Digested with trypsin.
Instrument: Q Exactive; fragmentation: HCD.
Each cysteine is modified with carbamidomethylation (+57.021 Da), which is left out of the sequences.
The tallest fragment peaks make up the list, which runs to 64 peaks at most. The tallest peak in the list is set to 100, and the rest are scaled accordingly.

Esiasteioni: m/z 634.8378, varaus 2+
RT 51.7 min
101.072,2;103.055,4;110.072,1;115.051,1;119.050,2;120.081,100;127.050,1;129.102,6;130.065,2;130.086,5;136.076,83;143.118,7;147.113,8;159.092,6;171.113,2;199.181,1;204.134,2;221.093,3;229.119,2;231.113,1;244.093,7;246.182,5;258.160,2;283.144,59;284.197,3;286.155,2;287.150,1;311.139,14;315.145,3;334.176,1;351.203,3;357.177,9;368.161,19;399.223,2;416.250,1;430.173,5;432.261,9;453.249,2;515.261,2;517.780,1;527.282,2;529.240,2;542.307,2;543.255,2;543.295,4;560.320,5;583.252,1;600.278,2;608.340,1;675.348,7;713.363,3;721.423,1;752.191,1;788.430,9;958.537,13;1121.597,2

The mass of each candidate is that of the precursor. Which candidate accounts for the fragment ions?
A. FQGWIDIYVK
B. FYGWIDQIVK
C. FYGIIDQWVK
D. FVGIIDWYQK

Final answer: C, FYGIIDQWVK.

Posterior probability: 0.99
Peak assignments: 101.072 -> Q immonium; 120.081 -> F immonium; 129.102 -> y(1)-H2O; 130.086 -> y(1)-NH3; 136.076 -> Y immonium; 143.118 -> GI-CO internal; 147.113 -> y(1); 159.092 -> W immonium; 171.113 -> GI internal; 221.093 -> YG internal; 229.119 -> ID internal; 244.093 -> DQ internal; 246.182 -> y(2); 258.160 -> WV-CO internal; 283.144 -> a(2); 284.197 -> GII internal; 286.155 -> WV internal; 287.150 -> QW-CO internal; 311.139 -> b(2); 315.145 -> QW internal; 334.176 -> YGI internal; 357.177 -> IDQ internal; 368.161 -> b(3); 399.223 -> GIID internal; 430.173 -> DQW internal; 432.261 -> y(3); 529.240 -> DQWV internal; 542.307 -> y(4)-H2O; 543.255 -> IDQW internal; 543.295 -> y(4)-NH3; 560.320 -> y(4); 675.348 -> y(5); 788.430 -> y(6); 958.537 -> y(8); 1121.597 -> y(9)